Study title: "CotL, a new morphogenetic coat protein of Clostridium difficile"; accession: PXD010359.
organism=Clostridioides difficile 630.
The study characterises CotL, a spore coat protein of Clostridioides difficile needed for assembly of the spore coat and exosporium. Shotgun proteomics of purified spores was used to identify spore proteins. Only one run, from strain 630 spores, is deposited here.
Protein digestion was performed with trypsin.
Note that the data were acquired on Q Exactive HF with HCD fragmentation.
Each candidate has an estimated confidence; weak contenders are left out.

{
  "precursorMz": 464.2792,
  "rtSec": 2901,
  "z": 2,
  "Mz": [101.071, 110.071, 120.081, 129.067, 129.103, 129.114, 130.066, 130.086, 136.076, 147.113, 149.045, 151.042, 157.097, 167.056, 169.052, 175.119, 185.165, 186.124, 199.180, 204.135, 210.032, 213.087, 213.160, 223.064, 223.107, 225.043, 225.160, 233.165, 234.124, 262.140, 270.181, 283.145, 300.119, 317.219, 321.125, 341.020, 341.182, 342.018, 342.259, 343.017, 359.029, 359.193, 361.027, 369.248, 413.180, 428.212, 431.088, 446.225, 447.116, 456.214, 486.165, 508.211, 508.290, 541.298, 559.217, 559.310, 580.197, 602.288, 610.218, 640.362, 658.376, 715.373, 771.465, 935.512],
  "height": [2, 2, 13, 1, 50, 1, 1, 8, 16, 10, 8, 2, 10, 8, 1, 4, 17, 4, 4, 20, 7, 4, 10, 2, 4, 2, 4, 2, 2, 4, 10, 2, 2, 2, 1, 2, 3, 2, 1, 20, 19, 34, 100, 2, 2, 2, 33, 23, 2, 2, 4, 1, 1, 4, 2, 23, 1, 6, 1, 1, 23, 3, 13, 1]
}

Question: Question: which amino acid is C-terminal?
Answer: K, that is, lysine.

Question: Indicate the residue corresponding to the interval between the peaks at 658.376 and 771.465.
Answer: Subtraction gives 113.089, which matches the residue mass of leucine or isoleucine (L/I) (113.084).

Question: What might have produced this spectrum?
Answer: {"GVIVLSPDK": 0.99}

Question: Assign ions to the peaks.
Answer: 147.113 is y(1), 262.140 is y(2), 359.193 is y(3), 446.225 is y(4), 559.310 is y(5), 658.376 is y(6), 771.465 is y(7), 157.097 is b(2), 270.181 is b(3), 369.248 is b(4), 130.086 is y(1)-NH3, 341.182 is y(3)-H2O, 428.212 is y(4)-H2O, 541.298 is y(5)-H2O, 640.362 is y(6)-H2O, 129.103 is a(2), 300.119 is int. SPD

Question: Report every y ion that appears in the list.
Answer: y1, y2, y3, y4, y5, y6 and y7.

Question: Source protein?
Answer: Transcriptional regulator, GntR family (CD630_13830, Q18BQ4), residues 69 to 77.

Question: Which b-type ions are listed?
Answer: b2, b3 and b4.

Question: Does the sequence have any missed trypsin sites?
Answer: There are none.